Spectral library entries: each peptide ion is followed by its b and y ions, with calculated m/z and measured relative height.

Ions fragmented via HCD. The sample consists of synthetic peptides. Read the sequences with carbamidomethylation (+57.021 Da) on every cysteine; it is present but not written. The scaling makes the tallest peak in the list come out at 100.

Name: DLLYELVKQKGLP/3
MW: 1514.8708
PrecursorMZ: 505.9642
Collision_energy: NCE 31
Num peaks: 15
116.0706 100 y1
229.1183 69 b2
229.1547 6 y2
342.2024 8 b3
385.2502 7 y7 2+
414.2711 5 y4
441.7922 11 y8 2+
505.2657 9 b4
542.3297 6 y5
587.8452 74 y10 2+
644.3872 69 y11 2+
670.4246 19 y6
769.4930 16 y7
882.5771 9 y8
1011.6197 9 y9

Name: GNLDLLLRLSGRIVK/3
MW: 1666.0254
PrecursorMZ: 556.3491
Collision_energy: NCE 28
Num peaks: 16
147.1128 3 y1
172.0717 37 b2
285.1557 8 b3
400.1827 5 b4
448.2716 2 b8 2+
464.8062 8 y8 2+
513.2667 2 b5
521.3482 19 y9 2+
572.3879 2 y5
577.8903 38 y10 2+
634.4323 57 y11 2+
659.4199 3 y6
691.9457 100 y12 2+
748.4878 62 y13 2+
760.9672 3 b14 2+
772.5040 3 y7

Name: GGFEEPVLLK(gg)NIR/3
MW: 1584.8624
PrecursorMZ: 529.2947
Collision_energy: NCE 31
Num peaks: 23
115.0502 8 b2
175.1190 11 y1
262.1186 11 b3
288.2030 5 y2
322.6956 5 y4 2+
379.2376 22 y5 2+
391.1612 5 b4
402.2459 26 y3
435.7796 23 y6 2+
485.3138 3 y7 2+
520.2038 4 b5
533.8402 100 y8 2+
598.3615 6 y9 2+
617.2566 3 b6
644.3839 55 y4
662.8828 7 y10 2+
716.3250 8 b7
736.4170 3 y11 2+
757.4679 49 y5
829.4091 5 b8
870.5519 44 y6
969.6204 7 y7
1066.6731 19 y8

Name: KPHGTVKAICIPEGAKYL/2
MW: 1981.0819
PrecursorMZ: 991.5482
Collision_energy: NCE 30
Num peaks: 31
226.1550 38 b2
295.1652 10 y2
363.2139 19 b3
420.2354 14 b4
423.2602 37 y3
494.2973 7 y4
521.2831 6 b5
546.8028 4 b10 2+
551.3188 13 y5
603.3448 16 b11 2+
620.3515 22 b6
716.3925 7 b13 2+
744.9032 6 b14 2+
748.4464 13 b7
777.4141 100 y7
780.4218 36 b15 2+
810.4449 6 y15 2+
819.4835 9 b8
844.4692 53 b16 2+
878.9744 87 y16 2+
890.4982 8 y8
926.0009 50 b17 2+
927.5007 38 y17 2+
932.5676 20 b9
1050.5288 16 y9
1092.5983 15 b10
1163.6129 7 y10
1205.6824 53 b11
1234.6500 8 y11
1362.7450 8 y12
1431.7777 5 b13

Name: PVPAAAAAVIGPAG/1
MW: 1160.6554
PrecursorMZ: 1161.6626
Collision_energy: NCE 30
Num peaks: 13
197.1284 7 b2
244.1292 5 y3
365.2183 14 b4
436.2554 24 b5
507.2926 30 b6
513.3031 7 y6
578.3297 46 b7
584.3402 5 y7
649.3668 100 b8
748.4352 36 b9
861.5193 10 b10
918.5407 8 b11
965.5414 6 y12

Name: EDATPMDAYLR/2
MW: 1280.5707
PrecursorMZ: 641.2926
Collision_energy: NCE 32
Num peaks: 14
175.1190 5 y1
245.0768 12 b2
288.2030 2 y2
316.1139 9 b3
417.1616 4 b4
433.2155 21 y7 2+
451.2664 3 y3
483.7393 3 y8 2+
522.3035 15 y4
637.3304 13 y5
768.3709 11 y6
865.4236 100 y7
966.4713 9 y8
1037.5084 6 y9

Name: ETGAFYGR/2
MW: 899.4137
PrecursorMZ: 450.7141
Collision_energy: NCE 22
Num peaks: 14
175.1190 1 y1
231.0975 12 b2
232.1404 40 y2
271.6397 17 y4 2+
288.1190 2 b3
307.1583 5 y5 2+
335.6690 6 y6 2+
359.1561 3 b4
386.1928 7 y7 2+
395.2037 78 y3
542.2722 100 y4
613.3093 10 y5
670.3307 66 y6
771.3784 3 y7

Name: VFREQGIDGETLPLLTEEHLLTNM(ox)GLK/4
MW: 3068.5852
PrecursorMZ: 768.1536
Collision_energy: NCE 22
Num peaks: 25
415.7296 3 b7 2+
473.2431 7 b8 2+
566.2751 8 b10 2+
575.6465 22 y15 3+
613.3412 4 y16 3+
616.7990 12 b11 2+
650.8319 4 y11 2+
660.3464 3 b5
673.3409 11 b12 2+
701.3558 4 y12 2+
717.3679 4 b6
747.3875 3 y20 3+
757.8978 4 y13 2+
792.4284 1 y7
814.4398 3 y14 2+
830.4519 7 b7
862.9662 100 y15 2+
919.5082 9 y16 2+
945.4789 3 b8
970.0321 13 y17 2+
1063.0641 4 y19 2+
1120.5776 9 y20 2+
1131.5430 3 b10
1232.5906 4 b11
1345.6747 5 b12

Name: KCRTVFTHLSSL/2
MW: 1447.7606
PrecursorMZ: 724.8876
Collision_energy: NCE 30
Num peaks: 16
110.0706 33 imm H
132.1019 5 y1
219.1339 12 y2
306.1660 3 y3
419.2500 4 y4
515.7662 88 b8 2+
556.3090 10 y5
572.3082 100 b9 2+
615.8242 50 b10 2+
645.3501 9 b5
657.3566 7 y6
659.3403 29 b11 2+
792.4185 11 b6
893.4662 11 b7
1030.5251 15 b8
1143.6091 3 b9

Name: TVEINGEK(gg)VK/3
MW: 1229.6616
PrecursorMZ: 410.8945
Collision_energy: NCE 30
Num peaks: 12
147.1128 62 y1
201.1234 100 b2
246.1812 40 y2
330.1660 40 b3
443.2500 13 b4
451.2587 6 y7 2+
488.3191 84 y3
614.3144 6 b6
617.3617 29 y4
674.3832 67 y5
788.4261 81 y6
901.5101 10 y7

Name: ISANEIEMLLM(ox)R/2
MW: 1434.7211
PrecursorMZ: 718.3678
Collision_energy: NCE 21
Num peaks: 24
175.1190 12 y1
201.1234 12 b2
272.1605 3 b3
322.1544 22 y2
386.2034 13 b4
435.2384 38 y3
515.2460 33 b5
548.3225 27 y4
582.7912 8 y9 2+
618.3098 33 y10 2+
628.3301 26 b6
661.8258 22 y11 2+
679.3630 41 y5
757.3727 13 b7
808.4056 100 y6
888.4131 13 b8
921.4896 62 y7
1001.4972 17 b9
1050.5322 19 y8
1114.5813 7 b10
1164.5752 18 y9
1235.6123 15 y10
1261.6167 4 b11
1322.6443 7 y11

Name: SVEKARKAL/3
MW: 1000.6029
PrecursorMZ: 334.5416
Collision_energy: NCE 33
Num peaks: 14
132.1019 36 y1
187.1077 18 b2
203.1390 9 y2
222.6263 3 b4 2+
279.6897 3 y5 2+
331.2340 5 y3
343.7372 24 y6 2+
408.2585 24 y7 2+
435.7614 4 b8 2+
457.7927 8 y8 2+
487.3351 12 y4
558.3722 100 y5
686.4672 40 y6
815.5098 21 y7